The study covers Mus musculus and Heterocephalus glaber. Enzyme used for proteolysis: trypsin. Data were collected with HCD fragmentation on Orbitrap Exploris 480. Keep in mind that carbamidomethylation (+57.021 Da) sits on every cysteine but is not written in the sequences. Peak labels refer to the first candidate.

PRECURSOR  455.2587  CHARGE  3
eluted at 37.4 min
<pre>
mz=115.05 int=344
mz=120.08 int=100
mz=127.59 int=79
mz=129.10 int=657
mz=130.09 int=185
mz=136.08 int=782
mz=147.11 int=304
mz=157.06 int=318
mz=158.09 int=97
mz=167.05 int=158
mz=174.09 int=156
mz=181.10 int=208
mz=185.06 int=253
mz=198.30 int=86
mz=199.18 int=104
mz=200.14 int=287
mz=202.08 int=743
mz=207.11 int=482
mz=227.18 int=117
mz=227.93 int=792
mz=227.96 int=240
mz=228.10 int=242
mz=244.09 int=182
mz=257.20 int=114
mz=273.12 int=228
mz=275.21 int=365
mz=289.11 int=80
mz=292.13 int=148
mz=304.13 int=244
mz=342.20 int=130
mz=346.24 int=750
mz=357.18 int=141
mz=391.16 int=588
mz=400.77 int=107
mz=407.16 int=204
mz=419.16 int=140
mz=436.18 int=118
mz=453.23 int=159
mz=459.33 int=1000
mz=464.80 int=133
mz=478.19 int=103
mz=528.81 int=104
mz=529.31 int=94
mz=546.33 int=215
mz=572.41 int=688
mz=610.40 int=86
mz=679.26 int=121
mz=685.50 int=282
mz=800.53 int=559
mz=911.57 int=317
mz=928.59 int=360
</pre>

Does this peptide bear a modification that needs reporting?
No reportable modification.

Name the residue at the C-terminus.
K, that is, lysine.

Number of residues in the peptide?
12 residues long.

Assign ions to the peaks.
y1 (147.11); y2 (275.21); y3 (346.24); y4 (459.33); y5 (572.41); y6 (685.50); y7 (800.53); y8 (928.59); y8 2+ (464.80); y9 2+ (546.33); b2 (202.08); b3 (273.12); b4 (436.18); b6 (679.26); y1-H2O (129.10); y1-NH3 (130.09); y2-H2O (257.20); y8-NH3 (911.57); b2-NH3 (185.06); b4-NH3 (419.16); a2 (174.09); int(LL-CO) (199.18); int(AK) (200.14); int(LL) (227.18); int(QD) (244.09); int(YQ) (292.13); int(DLL) (342.20); int(QDL) (357.18); int(YQD) (407.16); int(AYQD) (478.19); imm Y (136.08)

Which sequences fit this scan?
SNAYQDLLLAKK [99%]